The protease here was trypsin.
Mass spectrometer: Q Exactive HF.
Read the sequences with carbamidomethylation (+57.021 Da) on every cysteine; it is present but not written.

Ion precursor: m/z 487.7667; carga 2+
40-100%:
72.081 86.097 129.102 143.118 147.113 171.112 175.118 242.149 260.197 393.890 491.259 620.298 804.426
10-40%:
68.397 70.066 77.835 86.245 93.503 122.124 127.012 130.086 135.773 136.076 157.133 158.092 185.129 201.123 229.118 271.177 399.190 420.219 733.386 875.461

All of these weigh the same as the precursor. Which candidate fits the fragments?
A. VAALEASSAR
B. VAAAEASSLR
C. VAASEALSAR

A, sequence VAALEASSAR.

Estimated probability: 99%
Marked peaks:
86.097	imm(L/I)
171.112	b2
175.118	y1
620.298	y6
143.118	a2
72.081	imm(V)
242.149	b3
804.426	y8
491.259	y5
733.386	y7
157.133	int AL-CO
420.219	y4
875.461	y9
158.092	y1-NH3
185.129	int AL